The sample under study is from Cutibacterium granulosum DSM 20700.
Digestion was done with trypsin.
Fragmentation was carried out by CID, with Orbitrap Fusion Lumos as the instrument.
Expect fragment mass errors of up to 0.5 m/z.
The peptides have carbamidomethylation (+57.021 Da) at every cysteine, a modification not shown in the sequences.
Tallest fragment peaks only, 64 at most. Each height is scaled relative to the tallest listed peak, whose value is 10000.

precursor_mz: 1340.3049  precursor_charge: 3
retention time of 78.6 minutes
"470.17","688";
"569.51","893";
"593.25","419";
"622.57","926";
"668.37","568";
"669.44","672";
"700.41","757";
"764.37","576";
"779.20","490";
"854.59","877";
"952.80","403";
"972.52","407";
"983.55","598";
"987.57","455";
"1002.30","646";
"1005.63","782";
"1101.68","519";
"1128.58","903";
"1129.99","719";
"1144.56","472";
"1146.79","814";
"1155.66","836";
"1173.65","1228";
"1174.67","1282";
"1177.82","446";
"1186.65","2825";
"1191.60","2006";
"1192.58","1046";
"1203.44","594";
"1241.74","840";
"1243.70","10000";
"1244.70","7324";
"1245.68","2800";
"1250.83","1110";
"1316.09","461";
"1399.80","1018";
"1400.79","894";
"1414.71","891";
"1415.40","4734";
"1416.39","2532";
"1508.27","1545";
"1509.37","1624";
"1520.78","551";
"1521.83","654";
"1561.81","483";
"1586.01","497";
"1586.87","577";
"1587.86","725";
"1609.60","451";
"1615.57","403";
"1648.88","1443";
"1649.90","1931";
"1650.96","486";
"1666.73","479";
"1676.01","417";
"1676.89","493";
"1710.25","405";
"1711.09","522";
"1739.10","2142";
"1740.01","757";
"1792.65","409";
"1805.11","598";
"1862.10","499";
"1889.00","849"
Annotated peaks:
569.51: y5
854.59: y8 +ADV
983.55: y9 +E
1146.79: y10 +Y
1243.70: y11 +P
622.57: y11^2+
1399.80: y13 +GV
700.41: y13^2+
1676.01: y15 +EF
952.80: y17^2+ +LD
1002.30: y18^2+ +V
1414.71: y26^2+
1005.63: b10
1191.60: b11 +W
1520.78: b14 +PTM
1648.88: b15 +Q
987.57: b10-H2O
1173.65: b11-H2O
1128.58: y10-H2O or y21-H2O^2+
1192.58: b11 isotope
1244.70: y11 isotope
1400.79: y13 isotope
Peptide: VSIIMGSDSDWPTMQPAAEVLDEFGVPYEADVVSAHR
Reliability: 99%
Competing matches: none in contention
Modified residues: none
Chemical formula: C177H268N44O59S2
Theoretical neutral mass: 4017.8765 Da
Intensity explained: 46%
Bond coverage: 13 of 36